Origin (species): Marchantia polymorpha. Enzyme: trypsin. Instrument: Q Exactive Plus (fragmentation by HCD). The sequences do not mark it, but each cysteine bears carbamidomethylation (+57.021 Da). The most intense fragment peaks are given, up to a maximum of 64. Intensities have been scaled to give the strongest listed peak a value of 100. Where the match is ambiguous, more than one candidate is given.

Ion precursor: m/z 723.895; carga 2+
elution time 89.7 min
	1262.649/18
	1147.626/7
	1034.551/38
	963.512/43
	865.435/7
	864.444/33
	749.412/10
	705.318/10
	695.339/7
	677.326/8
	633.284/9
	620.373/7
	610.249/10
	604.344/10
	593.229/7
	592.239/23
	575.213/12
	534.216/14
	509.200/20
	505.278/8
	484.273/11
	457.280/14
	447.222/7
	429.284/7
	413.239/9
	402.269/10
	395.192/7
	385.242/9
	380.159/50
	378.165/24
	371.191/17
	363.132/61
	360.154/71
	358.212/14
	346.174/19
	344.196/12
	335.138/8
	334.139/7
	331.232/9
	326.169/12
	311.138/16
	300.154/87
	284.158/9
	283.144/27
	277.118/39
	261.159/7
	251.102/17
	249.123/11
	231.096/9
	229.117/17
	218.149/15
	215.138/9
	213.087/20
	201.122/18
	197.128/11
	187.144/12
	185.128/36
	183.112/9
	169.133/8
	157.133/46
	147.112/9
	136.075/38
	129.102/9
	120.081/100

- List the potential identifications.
  1. ALDLAVDEFAAIAK - 0.99

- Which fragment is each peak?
  120.081 -> F immonium, 129.102 -> y1-H2O+, 147.112 -> y1+, 157.133 -> a2+, 185.128 -> b2+, 201.122 -> y2-NH3+, 218.149 -> y2+, 229.117 -> int LD, 249.123 -> int EF-CO, 277.118 -> int EF, 300.154 -> b3+, 331.232 -> y3+, 385.242 -> y4-NH3+, 402.269 -> y4+, 413.239 -> b4+, 484.273 -> b5+, 620.373 -> y6+, 749.412 -> y7+, 864.444 -> y8+, 963.512 -> y9+, 1034.551 -> y10+, 1147.626 -> y11+, 1262.649 -> y12+

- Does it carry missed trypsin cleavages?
  Missed sites: 0.

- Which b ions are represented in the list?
  b2, b3, b4 and b5.

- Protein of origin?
  Uncharacterized protein (Mp_3g19350, A0AAF6B2I9), residues 181 to 194; the same sequence is also encoded elsewhere (other genes: 1).

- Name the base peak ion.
  m/z 120.081 is assigned as F immonium, that is, the immonium ion of phenylalanine.